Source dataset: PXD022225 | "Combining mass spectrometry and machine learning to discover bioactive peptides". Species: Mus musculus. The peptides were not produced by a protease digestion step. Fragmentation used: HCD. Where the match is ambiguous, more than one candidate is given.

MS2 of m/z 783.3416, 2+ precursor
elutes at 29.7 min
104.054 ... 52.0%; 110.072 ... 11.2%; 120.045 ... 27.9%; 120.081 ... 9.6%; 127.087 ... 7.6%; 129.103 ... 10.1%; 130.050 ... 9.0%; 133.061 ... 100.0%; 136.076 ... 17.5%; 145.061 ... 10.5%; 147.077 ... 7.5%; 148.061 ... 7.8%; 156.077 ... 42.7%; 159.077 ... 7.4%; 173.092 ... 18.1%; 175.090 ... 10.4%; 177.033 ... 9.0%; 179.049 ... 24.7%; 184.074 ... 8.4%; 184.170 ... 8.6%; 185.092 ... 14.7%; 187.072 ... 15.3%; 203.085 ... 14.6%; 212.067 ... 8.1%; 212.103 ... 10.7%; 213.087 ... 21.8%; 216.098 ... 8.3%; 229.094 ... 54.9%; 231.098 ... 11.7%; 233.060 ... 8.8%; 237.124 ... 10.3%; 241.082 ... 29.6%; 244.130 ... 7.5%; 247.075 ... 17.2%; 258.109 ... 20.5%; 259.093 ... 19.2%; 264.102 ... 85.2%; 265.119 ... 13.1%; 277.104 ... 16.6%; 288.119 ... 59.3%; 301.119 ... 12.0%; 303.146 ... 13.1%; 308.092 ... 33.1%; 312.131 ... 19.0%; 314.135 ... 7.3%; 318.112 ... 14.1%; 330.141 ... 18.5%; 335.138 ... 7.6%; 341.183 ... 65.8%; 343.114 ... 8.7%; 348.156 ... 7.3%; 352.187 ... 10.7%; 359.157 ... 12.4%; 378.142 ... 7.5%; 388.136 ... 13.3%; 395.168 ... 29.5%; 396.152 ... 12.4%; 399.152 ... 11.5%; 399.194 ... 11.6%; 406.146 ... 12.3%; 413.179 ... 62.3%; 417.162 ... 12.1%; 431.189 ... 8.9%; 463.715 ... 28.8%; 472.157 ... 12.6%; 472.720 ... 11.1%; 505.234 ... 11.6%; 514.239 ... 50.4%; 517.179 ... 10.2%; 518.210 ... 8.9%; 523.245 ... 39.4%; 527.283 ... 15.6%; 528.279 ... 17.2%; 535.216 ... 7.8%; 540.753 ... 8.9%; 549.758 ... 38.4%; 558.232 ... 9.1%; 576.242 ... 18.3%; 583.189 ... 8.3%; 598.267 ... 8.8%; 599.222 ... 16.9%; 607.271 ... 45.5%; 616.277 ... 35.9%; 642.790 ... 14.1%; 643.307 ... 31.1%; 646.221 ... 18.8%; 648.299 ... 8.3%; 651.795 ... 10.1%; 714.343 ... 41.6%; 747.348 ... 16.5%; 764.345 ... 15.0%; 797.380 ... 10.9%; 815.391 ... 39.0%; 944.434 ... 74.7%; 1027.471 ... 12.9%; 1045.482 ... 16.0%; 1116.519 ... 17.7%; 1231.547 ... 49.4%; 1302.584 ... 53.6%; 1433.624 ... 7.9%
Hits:
1. RELEDATETADAMN, probability 99%
Modified residues: none; Calculated monoisotopic mass: 1564.6675 Da; Mass error: +0.7 ppm; Intensity explained: 54%; Backbone bonds with an ion: 10 of 13; Source protein: Myosin-9 (Myh9, Q8VDD5); Protein's organism: Mus musculus; Precursor neutral mass: 1564.669 Da; Order taken from the database: R1-E4
Fragment annotation: 133.061 y1 | 264.102 y2 | 944.434 b8 | 288.119 internal-DAT | 1302.584 b12 | 104.054 M immonium | 514.239 b9-H2O 2+ | 1231.547 b11 | 607.271 b11-H2O 2+ | 714.343 b6 | 523.245 b9 2+ | 815.391 b7 | 549.758 b10-H2O 2+ | 616.277 b11 2+ | 643.307 b5 | 463.715 b8-H2O 2+ | 213.087 internal-TE-H2O | 258.109 internal-ADA | 173.092 internal-AT | 1116.519 b10 | 247.075 y2-NH3 | 528.279 b4 | 1045.482 b9 | 187.072 internal-DA | 203.085 internal-AM | 642.790 b12-H2O 2+ | 318.112 y3-NH3 | 1027.471 b9-H2O | 359.157 internal-TADA | 417.162 internal-EDAT | 231.098 internal-TE | 399.194 b7-H2O 2+ | 472.720 b8 2+ | 797.380 b7-H2O | 175.090 internal-AM-CO | 651.795 b12 2+ | 1433.624 b13 | 335.138 y3 | 159.077 internal-DA-CO